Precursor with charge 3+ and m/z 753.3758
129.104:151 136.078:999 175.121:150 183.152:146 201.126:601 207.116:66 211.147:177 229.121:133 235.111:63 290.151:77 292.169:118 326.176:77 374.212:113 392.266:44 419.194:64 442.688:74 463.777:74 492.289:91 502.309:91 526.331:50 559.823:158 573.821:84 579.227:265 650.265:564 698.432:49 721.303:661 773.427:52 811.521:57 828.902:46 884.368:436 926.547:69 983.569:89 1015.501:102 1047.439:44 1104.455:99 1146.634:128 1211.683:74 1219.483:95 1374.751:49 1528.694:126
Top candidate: DLPLYKPVIDGYYAAC[Carbamidomethyl]EDR [99%]
Cleavages seen: 15 of 18; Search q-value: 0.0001; Species: Carnobacterium maltaromaticum; Measured neutral mass: 2257.106 Da; Order not fixed by the main ion series: D1-L2, L4-Y5, P7-V8
Peak assignments: 136.08 (immonium Y); 175.12 (y1+); 183.15 (internal-LP-CO); 201.13 (a2+); 207.12 (internal-YA-CO); 211.15 (internal-LP); 229.12 (b2+); 235.11 (internal-YA); 290.15 (y2+); 292.17 (internal-YK); 326.18 (b3+); 374.21 (internal-PLY); 419.19 (y3+); 442.69 (y7++); 463.78 (b8++); 502.31 (internal-PLYK); 579.23 (y4+); 650.27 (y5+); 698.43 (internal-PLYKPV); 721.30 (y6+); 828.90 (y14++); 884.37 (y7+); 926.55 (b8+); 1015.50 (y17++); 1047.44 (y8+); 1104.46 (y9+); 1211.68 (b11+); 1219.48 (y10+); 1374.75 (b12+); 1528.69 (y13+)

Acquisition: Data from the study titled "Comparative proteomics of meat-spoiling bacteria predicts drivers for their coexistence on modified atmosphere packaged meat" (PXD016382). Sample details: material: bacterial cells; medium: meat simulation medium; time: exponential growth phase. The peptides come from proteins digested with trypsin. The measurements used Q Exactive HF-X as the mass spectrometer and HCD for fragmentation.